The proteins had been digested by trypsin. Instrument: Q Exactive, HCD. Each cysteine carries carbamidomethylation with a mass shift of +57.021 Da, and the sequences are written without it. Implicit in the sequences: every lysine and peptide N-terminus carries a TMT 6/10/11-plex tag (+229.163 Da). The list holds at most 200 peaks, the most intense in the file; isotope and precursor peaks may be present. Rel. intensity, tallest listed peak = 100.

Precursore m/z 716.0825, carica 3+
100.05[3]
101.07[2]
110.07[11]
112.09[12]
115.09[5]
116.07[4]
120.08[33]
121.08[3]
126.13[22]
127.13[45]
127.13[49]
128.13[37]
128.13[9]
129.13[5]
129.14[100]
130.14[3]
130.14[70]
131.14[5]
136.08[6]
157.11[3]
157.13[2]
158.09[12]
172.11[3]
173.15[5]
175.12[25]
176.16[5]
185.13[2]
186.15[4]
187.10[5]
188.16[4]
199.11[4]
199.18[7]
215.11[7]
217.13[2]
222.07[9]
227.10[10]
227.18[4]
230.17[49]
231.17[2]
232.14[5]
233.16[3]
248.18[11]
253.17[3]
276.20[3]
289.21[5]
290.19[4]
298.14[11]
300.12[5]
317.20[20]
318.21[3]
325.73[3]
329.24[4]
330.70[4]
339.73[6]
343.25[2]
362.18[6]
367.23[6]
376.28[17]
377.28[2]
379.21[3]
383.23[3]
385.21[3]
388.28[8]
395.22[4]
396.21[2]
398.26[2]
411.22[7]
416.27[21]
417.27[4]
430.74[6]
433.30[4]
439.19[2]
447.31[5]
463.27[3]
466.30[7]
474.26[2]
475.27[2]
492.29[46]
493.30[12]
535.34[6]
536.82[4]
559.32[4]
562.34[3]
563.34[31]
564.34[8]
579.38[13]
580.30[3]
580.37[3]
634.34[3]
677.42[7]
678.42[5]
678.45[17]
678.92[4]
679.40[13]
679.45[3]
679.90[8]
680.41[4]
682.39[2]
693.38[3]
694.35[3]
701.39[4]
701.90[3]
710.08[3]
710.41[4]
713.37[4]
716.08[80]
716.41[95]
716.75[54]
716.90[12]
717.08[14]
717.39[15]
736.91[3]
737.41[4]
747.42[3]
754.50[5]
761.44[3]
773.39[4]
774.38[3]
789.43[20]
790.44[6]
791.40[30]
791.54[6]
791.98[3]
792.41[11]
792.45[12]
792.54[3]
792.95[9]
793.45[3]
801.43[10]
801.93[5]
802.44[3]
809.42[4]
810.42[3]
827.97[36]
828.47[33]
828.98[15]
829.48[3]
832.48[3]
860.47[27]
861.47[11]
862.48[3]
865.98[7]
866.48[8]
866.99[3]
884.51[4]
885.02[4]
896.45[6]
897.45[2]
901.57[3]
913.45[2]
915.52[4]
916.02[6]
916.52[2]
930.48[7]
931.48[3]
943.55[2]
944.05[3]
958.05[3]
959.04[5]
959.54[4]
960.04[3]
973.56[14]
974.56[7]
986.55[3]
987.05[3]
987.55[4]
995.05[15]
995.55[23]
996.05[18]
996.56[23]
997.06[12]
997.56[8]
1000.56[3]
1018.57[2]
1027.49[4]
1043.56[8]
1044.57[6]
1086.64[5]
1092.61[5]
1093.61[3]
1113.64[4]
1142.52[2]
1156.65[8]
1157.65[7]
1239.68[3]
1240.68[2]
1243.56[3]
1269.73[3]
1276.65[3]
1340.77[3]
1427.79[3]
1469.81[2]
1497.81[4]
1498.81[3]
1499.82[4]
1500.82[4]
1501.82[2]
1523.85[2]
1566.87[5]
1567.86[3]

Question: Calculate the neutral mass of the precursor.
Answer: 2145.226 Da, which is the difference m/z − 1.00728 multiplied by 3.

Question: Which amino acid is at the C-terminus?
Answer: Arginine, R.

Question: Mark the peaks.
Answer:
112.09: imm R-NH3
120.08: imm F
121.08: imm F isotope
126.13: reporter
127.13: reporter
127.13: reporter
128.13: reporter
128.13: reporter
129.13: reporter
129.14: reporter
130.14: reporter
130.14: reporter
131.14: reporter
157.11: y1-H2O
157.13: internal AI-CO
158.09: y1-NH3
175.12: y1
185.13: internal AI
199.11: internal PE-CO
199.18: internal II-CO
215.11: y2-NH3
227.10: internal PE
227.18: internal II
230.17: intact tag
231.17: intact tag isotope
232.14: y2
289.21: a1
298.14: internal PEA
300.12: internal PSD
317.20: b1
318.21: b1 isotope
362.18: y3-NH3
379.21: y3
388.28: a2
396.21: y7^2
398.26: b2-H2O
411.22: internal PEAI
416.27: b2
417.27: b2 isotope
474.26: y8^2
492.29: y4
493.30: y4 isotope
535.34: a3
563.34: b3
564.34: b3 isotope
679.40: y12^2
679.90: y12^2 isotope
680.41: y12^2 2nd isotope
694.35: y6
710.08: prec-H2O^3
710.41: prec-H2O^3 isotope
716.08: prec^3
716.41: prec^3 isotope
716.75: prec^3 2nd isotope
717.08: prec^3 3rd isotope
761.44: a5
773.39: y7-H2O
774.38: y7-NH3
789.43: b5
790.44: b5 isotope
791.40: y7
792.41: y7 isotope
792.45: y14^2
792.95: y14^2 isotope
793.45: y14^2 2nd isotope
827.97: b13^2
828.47: b13^2 isotope
828.98: b13^2 2nd isotope
829.48: b13^2 3rd isotope
832.48: a6
860.47: b6
861.47: b6 isotope
862.48: b6 2nd isotope
865.98: y15^2
884.51: b14^2
885.02: b14^2 isotope
915.52: y16^2
916.02: y16^2 isotope
916.52: y16^2 2nd isotope
930.48: y8-NH3
931.48: y8-NH3 isotope
958.05: b15^2
973.56: b7
974.56: b7 isotope
986.55: b16^2
987.05: b16^2 isotope
987.55: b16^2 2nd isotope
1043.56: y9-NH3
1044.57: y9-NH3 isotope
1086.64: b8
1156.65: y10-NH3
1157.65: y10-NH3 isotope
1269.73: y11-NH3
1340.77: y12-NH3
1469.81: y13-NH3
1566.87: y14-NH3
1567.86: y14-NH3 isotope

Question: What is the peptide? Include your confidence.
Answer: SVFPEAIIIRPSDIFGR - 0.99

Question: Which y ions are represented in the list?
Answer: y1, y2, y3, y4, y6, y7, y8, y12, y14, y15 and y16.

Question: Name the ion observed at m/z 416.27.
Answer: mz=416.27; ion=b2; description=the first 2 residues (SV), charge 1+